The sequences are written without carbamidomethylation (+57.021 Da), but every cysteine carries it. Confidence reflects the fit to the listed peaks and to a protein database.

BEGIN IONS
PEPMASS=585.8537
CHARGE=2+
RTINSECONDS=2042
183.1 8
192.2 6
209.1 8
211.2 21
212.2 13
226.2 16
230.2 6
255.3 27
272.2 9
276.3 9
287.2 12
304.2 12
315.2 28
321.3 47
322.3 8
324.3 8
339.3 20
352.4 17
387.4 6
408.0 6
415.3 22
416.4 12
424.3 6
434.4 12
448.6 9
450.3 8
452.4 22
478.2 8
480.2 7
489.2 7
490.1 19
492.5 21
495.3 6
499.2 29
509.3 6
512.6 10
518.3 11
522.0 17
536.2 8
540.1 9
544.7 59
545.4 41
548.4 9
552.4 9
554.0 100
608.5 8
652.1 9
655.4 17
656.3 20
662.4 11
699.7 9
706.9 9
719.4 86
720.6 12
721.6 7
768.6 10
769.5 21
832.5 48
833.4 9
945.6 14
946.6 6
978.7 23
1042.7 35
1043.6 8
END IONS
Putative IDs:
1. KPIIGVLM[+15.9949]QR | 99%
Chemical formula: C52H95N15O13S
Calculated monoisotopic mass: 1169.6954 Da
Explained intensity: 47%
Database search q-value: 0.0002
Observed mass: 1169.693 Da
Labelled peaks: [(209.1, "b2-NH3"), (226.2, "b2"), (255.3, "b5++"), (321.3, "b3-H2O"), (339.3, "b3"), (424.3, "a4"), (434.4, "b4-H2O"), (450.3, "y3"), (452.4, "b4"), (492.5, "b5-NH3"), (509.3, "b5"), (522.0, "y9++"), (545.4, "y4-H2O"), (608.5, "b6"), (662.4, "y5"), (719.4, "y6"), (720.6, "y6 13C"), (721.6, "b7"), (832.5, "y7"), (833.4, "y7 13C"), (945.6, "y8"), (946.6, "y8 13C"), (978.7, "b9-H2O"), (1042.7, "y9"), (1043.6, "y9 13C")]

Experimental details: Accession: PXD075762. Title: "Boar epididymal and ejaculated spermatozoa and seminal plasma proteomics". Species of origin: Sus scrofa domesticus. The study characterises the proteomes of boar epididymal spermatozoa, ejaculated spermatozoa and seminal plasma to identify seminal plasma proteins bound to ejaculated sperm. Pooled samples from several boars were separated by SDS-PAGE into 20 gel bands each, and each band was analysed by nanoLC-MS/MS, in technical triplicate for the sperm samples. Experimental condition: strain: Pietrain; material: epididymal spermatozoa; health: mature fertile; fraction: gel band 19; extract: SDS extraction, SDS-PAGE in-gel tryptic digest. Peptides were generated by digestion with trypsin. Data were collected with CID fragmentation on LTQ Orbitrap Velos. Fragments were measured at unit resolution, so match them within 0.5 m/z.